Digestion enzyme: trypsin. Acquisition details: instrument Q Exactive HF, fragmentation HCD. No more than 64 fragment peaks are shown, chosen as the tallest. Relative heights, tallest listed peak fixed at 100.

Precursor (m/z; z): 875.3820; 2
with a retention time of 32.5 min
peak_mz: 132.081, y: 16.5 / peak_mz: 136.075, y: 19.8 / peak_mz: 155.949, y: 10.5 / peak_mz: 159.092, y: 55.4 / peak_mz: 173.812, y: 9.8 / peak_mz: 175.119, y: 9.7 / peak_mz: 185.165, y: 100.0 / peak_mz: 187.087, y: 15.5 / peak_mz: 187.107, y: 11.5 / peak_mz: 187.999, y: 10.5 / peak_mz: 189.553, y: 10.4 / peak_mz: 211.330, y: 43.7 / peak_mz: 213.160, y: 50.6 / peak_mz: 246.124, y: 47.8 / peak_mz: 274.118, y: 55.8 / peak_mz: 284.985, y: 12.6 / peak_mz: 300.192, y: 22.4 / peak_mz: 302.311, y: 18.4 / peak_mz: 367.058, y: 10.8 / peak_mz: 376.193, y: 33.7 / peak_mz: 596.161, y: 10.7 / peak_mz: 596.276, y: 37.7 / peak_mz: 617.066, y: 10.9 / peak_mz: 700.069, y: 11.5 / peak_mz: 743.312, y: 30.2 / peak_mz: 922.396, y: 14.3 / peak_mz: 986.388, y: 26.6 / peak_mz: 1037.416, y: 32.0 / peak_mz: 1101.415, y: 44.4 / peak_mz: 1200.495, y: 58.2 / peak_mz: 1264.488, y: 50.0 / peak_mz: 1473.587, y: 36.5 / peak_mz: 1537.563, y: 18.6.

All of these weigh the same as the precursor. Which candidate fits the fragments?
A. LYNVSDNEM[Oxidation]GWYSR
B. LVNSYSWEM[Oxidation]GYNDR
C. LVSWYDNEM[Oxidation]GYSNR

Answer C: LVSWYDNEM[Oxidation]GYSNR. Counting the matched b and y ions gives 2 for A, 2 for B and 9 for C.

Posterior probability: 99%
Peaks accounted for:
- 136.08: Y immonium
- 159.09: W immonium
- 175.12: y1
- 185.17: a2
- 187.11: int VS
- 213.16: b2
- 246.12: int SW-CO
- 274.12: int SW
- 300.19: b3
- 376.19: y3
- 596.28: y5
- 743.31: y6
- 922.40: y8-CH4SO
- 986.39: y8
- 1101.42: y9
- 1200.50: y10-CH4SO
- 1264.49: y10